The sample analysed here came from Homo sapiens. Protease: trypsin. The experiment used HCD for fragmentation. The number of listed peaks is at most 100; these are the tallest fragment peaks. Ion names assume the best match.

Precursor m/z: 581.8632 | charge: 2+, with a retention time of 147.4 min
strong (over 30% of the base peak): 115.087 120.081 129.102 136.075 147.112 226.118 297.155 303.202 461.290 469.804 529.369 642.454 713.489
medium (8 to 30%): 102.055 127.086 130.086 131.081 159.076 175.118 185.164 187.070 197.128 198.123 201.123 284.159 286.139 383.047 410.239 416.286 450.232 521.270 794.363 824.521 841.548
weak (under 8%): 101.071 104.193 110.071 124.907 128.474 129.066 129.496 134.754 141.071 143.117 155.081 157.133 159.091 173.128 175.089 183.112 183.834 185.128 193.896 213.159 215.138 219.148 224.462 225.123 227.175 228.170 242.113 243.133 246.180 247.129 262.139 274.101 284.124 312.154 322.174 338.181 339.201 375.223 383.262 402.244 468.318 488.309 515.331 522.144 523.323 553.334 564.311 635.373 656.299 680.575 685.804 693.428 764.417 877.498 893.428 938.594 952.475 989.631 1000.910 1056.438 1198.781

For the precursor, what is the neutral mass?
M = (m/z − 1.00728) × 2 = 1161.712 Da.

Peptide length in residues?
It contains 11 residues.

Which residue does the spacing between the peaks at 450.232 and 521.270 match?
Observed 71.038, residue mass 71.037, matched to alanine (A).

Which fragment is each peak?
{"101.071": "immonium Q", "129.102": "y(1)-H2O", "130.086": "y(1)-NH3", "147.112": "y(1)", "157.133": "AI-CO internal", "185.128": "AI internal", "197.128": "a(2)", "198.123": "PQ-CO internal", "225.123": "b(2)", "226.118": "PQ internal", "227.175": "II internal", "228.170": "y(2)-H2O", "246.180": "y(2)", "297.155": "PQA internal", "303.202": "y(3)", "322.174": "b(3)", "339.201": "LPQ internal", "383.262": "IIGV internal", "410.239": "LPQA internal", "416.286": "y(4)", "450.232": "b(4)", "461.290": "y(9)-NH3 2+", "469.804": "y(9) 2+", "521.270": "b(5)", "523.323": "PQAII internal", "529.369": "y(5)", "642.454": "y(6)", "713.489": "y(7)", "824.521": "y(8)-NH3", "841.548": "y(8)", "938.594": "y(9)"}

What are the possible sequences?
1. [Gln->pyro-Glu]-QLPQAIIIGVK (confident)

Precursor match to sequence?
The calculated m/z comes out at 581.8633, for an error of -0.3 ppm.

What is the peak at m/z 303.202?
The ion at m/z 303.202 is y(3), corresponding to the last 3 residues (GVK), charge 1+.